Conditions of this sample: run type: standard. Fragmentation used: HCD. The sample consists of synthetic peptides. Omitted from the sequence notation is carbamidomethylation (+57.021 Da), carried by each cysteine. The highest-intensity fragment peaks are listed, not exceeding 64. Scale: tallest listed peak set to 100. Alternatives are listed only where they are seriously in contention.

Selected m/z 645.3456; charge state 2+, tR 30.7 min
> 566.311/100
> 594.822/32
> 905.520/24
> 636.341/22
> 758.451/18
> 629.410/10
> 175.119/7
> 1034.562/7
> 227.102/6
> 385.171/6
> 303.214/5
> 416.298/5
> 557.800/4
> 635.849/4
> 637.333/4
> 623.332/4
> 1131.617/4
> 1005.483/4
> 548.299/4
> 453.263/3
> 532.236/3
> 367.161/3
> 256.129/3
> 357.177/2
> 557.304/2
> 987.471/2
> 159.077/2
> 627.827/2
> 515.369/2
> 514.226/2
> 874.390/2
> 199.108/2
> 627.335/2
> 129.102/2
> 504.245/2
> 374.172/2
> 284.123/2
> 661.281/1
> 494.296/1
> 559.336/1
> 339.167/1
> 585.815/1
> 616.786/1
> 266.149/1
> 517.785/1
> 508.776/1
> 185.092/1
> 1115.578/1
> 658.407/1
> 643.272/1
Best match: TGPEFENVIKR
Probability correct: 99%
Other contenders: none
Error: -0.7 ppm
Explained intensity: 89%
Neutral mass: 1288.677 Da
Residues the ladder does not order: none
Peak assignments:
| m/z | ion |
|---|---|
| 159.08 | b2+ |
| 175.12 | y1+ |
| 199.11 | int. PE-CO |
| 227.10 | int. PE |
| 256.13 | b3+ |
| 284.12 | int. GPE |
| 303.21 | y2+ |
| 357.18 | a4+ |
| 367.16 | b4-H2O+ |
| 374.17 | int. PEF |
| 385.17 | b4+ |
| 416.30 | y3+ |
| 453.26 | y7++ |
| 504.25 | a5+ |
| 508.78 | y8-H2O++ |
| 514.23 | b5-H2O+ |
| 515.37 | y4+ |
| 517.79 | y8++ |
| 532.24 | b5+ |
| 557.30 | y9-H2O++ |
| 557.80 | y9-NH3++ |
| 566.31 | y9++ |
| 585.82 | y10-H2O++ |
| 594.82 | y10++ |
| 629.41 | y5+ |
| 636.34 | p-H2O++ |
| 643.27 | b6-H2O+ |
| 661.28 | b6+ |
| 758.45 | y6+ |
| 874.39 | b8+ |
| 905.52 | y7+ |
| 987.47 | b9+ |
| 1034.56 | y8+ |
| 1115.58 | b10+ |
| 1131.62 | y9+ |